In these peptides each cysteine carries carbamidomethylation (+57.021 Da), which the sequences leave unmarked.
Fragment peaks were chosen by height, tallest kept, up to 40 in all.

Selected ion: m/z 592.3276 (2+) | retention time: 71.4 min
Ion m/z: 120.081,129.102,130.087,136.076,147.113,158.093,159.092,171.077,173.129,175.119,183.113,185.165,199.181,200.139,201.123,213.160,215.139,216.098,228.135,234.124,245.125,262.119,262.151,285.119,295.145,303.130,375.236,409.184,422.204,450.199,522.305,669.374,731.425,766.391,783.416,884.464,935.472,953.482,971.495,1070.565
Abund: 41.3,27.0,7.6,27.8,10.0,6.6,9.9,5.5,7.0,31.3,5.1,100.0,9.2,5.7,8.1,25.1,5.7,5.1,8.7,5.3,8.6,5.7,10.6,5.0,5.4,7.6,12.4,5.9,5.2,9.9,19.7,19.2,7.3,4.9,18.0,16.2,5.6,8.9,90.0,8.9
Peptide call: LVSTNFFLSR [0.99]
Modified residues: none | Elemental formula: C55H86N14O15 | Theoretical neutral mass: 1182.6397 Da | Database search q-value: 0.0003 | Protein: Adenylate cyclase, putative (TDE_1986, Q73L79) | Location: 125-134 | Species: Treponema denticola | Precursor neutral mass: 1182.641 Da
Matched peaks: {"175.12": "y1", "262.15": "y2", "375.24": "y3", "522.31": "y4", "669.37": "y5", "783.42": "y6", "884.46": "y7", "971.50": "y8", "1070.57": "y9", "213.16": "b2", "158.09": "y1-NH3", "245.13": "y2-NH3", "766.39": "y6-NH3", "953.48": "y8-H2O", "185.17": "a2", "173.13": "internal LS-CO", "183.11": "internal LS-H2O", "201.12": "internal LS", "216.10": "internal TN", "234.12": "internal NF-CO", "262.12": "internal NF", "285.12": "internal STN-H2O", "295.15": "internal FF", "303.13": "internal STN", "450.20": "internal STNF", "120.08": "immonium F"}

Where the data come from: The sample comes from Treponema denticola ATCC 35405. Experimental condition: strain: ATCC 35405. The protease used was trypsin. Which instrument and fragmentation? Q Exactive and HCD.